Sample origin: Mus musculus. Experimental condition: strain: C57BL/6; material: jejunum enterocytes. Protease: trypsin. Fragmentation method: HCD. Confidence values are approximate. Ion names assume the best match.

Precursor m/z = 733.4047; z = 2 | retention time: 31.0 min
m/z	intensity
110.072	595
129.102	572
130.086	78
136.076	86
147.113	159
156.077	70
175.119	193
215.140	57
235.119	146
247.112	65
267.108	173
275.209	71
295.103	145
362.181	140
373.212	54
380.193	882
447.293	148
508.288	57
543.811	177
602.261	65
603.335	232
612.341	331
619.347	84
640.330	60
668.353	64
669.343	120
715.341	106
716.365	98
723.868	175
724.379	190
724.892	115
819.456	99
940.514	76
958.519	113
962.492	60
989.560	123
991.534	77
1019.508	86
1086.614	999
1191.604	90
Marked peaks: [(147.11, "y1"), (275.21, "y2"), (447.29, "y4"), (619.35, "y6"), (819.46, "y8"), (989.56, "y10"), (1086.61, "y11"), (543.81, "y11²⁺"), (612.34, "y12²⁺"), (380.19, "b3"), (1019.51, "b10"), (1191.60, "b12"), (129.10, "y1-H2O"), (130.09, "y1-NH3"), (603.34, "y12-H2O²⁺"), (668.35, "y13-NH3²⁺"), (362.18, "b3-H2O"), (716.37, "b7-H2O"), (215.14, "a2"), (724.89, "precursor-NH3²⁺"), (235.12, "int HP"), (267.11, "int EH"), (110.07, "imm(H)")]
Leading candidate: IEHPGLSIGDTAKK, confident, 99%
PTMs: none
Formula: C64H108N18O21
Monoisotopic mass: 1464.7936 Da
Mass error: +0.8 ppm
Bond coverage: 8 of 13
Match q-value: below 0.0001
Source protein: High mobility group protein B2 (Hmgb2, P30681)
Taxon: Mus musculus
Measured neutral mass: 1464.795 Da
Residues the ladder does not order: I1-E2, G5-L6, S7-I8, G9-D10, T11-A12